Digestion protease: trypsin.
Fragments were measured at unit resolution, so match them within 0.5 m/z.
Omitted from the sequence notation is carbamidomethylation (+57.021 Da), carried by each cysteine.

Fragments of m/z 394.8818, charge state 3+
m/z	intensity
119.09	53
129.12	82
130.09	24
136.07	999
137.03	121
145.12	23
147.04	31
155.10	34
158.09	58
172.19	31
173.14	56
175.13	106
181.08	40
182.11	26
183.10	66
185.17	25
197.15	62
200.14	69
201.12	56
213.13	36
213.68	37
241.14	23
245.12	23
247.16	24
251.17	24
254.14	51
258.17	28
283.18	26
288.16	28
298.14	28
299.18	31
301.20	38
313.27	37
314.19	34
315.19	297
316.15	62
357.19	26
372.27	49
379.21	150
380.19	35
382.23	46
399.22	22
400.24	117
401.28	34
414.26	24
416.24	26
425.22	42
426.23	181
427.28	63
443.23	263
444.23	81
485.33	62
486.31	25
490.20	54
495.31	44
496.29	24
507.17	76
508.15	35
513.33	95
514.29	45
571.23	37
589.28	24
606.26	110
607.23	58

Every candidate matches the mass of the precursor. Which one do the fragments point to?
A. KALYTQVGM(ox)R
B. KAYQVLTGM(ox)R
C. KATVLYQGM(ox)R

C fits best.

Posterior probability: 0.99
Ion assignments: imm. Y at 136.07, a(2) at 172.19, y(1) at 175.13, b(2) at 200.14, b(3)-H2O at 283.18, b(3) at 301.20, y(3) at 379.21, y(3) iso1 at 380.19, b(4) at 400.24, b(4) iso1 at 401.28, y(4) at 507.17, y(4) iso1 at 508.15, b(5) at 513.33